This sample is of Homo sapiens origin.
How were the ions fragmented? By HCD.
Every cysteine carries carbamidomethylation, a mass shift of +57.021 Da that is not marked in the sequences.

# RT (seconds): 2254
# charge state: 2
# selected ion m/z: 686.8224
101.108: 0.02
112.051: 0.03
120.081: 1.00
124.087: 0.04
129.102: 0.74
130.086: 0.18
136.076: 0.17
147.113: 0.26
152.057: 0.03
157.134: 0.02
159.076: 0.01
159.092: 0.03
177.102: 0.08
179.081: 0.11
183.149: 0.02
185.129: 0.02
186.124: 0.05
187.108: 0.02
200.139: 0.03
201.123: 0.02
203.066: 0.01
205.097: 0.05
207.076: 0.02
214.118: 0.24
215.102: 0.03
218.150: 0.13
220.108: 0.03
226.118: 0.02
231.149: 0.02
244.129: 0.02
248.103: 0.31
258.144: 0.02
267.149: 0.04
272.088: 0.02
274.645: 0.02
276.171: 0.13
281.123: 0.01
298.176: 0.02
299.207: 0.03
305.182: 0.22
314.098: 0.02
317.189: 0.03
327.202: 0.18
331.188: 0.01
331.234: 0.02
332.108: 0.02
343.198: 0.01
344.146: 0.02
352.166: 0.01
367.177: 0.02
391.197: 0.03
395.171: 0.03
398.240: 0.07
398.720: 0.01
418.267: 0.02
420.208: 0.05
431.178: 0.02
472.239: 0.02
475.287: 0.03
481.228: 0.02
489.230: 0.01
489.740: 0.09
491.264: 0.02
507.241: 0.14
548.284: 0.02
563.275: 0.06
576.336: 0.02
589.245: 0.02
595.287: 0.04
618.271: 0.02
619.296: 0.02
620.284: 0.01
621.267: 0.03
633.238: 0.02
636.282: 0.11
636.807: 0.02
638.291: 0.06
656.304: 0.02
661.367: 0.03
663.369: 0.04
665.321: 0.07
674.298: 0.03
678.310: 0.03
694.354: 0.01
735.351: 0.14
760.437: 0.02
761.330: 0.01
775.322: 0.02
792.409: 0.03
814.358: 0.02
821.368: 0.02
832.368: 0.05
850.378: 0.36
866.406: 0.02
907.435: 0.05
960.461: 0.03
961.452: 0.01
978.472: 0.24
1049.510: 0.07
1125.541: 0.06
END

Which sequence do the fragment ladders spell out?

The precursor's neutral mass is 1371.630 Da, given m/z 686.8224 and charge 2+.

y series from the C-terminal end, starting value H2O + H+ (19.018):
y1 147.113: +128.095 = K
y2 218.150: +71.037 = A
y3 305.182: +87.032 = S
y4 420.208: +115.026 = D
y5 507.241: +87.033 = S
y6 636.282: +129.041 = E
y7 735.351: +99.069 = V
y8 850.378: +115.027 = D
y9 978.472: +128.094 = K
y10 1125.541: +147.069 = F
Taking the last y ion from MH+ leaves 247.10 = residues left unassigned

From a start of one proton (1.007), the b ions read from the N-terminal end:
b 248.103: +247.096 = residues left unassigned
b 395.171: +147.068 = F
b 638.291: +243.120 = a gap, perhaps D + K, or G + W, or R + S
b 866.406: +228.115 = a gap, perhaps D + L/I, or E + V

Result: (247.096 Da)FKDVESDSAK, incomplete where a mass is shown.

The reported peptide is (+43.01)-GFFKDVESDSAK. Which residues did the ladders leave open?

247.096 Da is (+43.01)-GF, whose residues add up to 247.096.
Whole peptide: calculated 1371.631 Da, measured 1371.630.

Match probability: 99%
Peak labels: 120.081 imm. F | 129.102 y1-H2O | 850.378 y8 | 248.103 b2 | 147.113 y1 | 978.472 y9 | 305.182 y3 | 130.086 y1-NH3 | 507.241 y5 | 735.351 y7 | 218.150 y2 | 276.171 internal-FK | 636.282 y6 | 489.740 y9++ | 638.291 b5 | 563.275 y10++ | 1125.541 y10 | 832.368 y8-H2O | 420.208 y4 | 960.461 y9-H2O | 220.108 a2 | 391.197 internal-FKD | 678.310 precursor-NH3++ | 395.171 b3 | 200.139 y2-H2O | 215.102 internal-DV | 621.267 b5-NH3 | 618.271 y6-H2O | 367.177 a3 | 481.228 y9-NH3++ | 244.129 internal-KD | 344.146 internal-DVE | 472.239 internal-KDVE | 866.406 b7 | 636.807 y11++ | 201.123 y2-NH3 | 332.108 internal-ESD | 187.108 internal-DV-CO | 314.098 internal-ESD-H2O | 431.178 internal-DVES | 101.108 imm. K | 489.230 y5-H2O | 203.066 internal-SD | 620.284 b5-H2O | 961.452 y9-NH3 | 159.076 internal-SA | 343.198 internal-KDV